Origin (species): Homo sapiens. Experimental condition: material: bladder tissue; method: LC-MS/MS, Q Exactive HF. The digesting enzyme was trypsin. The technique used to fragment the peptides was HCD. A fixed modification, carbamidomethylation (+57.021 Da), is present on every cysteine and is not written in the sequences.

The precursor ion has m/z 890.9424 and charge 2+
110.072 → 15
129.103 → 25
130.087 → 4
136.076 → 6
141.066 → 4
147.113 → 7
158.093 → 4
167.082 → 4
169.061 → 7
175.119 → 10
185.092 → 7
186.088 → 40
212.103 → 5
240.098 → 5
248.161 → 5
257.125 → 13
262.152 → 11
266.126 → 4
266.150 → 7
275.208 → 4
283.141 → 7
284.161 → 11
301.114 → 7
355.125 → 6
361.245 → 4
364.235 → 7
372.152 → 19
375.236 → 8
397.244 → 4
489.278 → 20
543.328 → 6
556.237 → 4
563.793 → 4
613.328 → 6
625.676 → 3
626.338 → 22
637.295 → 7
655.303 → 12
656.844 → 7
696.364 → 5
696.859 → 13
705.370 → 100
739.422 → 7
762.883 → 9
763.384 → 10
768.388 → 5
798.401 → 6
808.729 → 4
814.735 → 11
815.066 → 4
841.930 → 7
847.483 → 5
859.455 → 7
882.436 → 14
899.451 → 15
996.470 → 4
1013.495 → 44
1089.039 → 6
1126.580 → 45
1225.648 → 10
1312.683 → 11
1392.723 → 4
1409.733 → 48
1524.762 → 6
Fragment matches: imm(H) 110.072; a(2) 158.093; PS-H2O internal 167.082; b(2)-NH3 169.061; y(1) 175.119; PS internal 185.092; b(2) 186.088; b(3)-NH3 240.098; b(3) 257.125; y(2) 262.152; PSV-H2O internal 266.150; PSV internal 284.161; NAD internal 301.114; b(4)-NH3 355.125; b(4) 372.152; y(3) 375.236; PSVI internal 397.244; y(4) 489.278; b(6) 556.237; y(9)++ 563.793; y(10)++ 613.328; y(5) 626.338; b(7)-H2O 637.295; b(7) 655.303; y(11)++ 656.844; y(12)-H2O++ 696.364; y(12)-NH3++ 696.859; y(12)++ 705.370; y(6) 739.422; y(13)++ 762.883; y(13)++ isotope 763.384; b(8) 768.388; y(14)++ 798.401; b(9) 882.436; y(7) 899.451; y(8)-NH3 996.470; y(8) 1013.495; y(9) 1126.580; y(10) 1225.648; y(11) 1312.683; y(12) 1409.733; y(13) 1524.762
Potential peptides: {"ANADPSVINCLHNLSR": "99%"}
PTMs: only the fixed ones; Monoisotopic mass: 1779.8686 Da; Backbone bonds with an ion: 14 of 15; Measured neutral mass: 1779.870 Da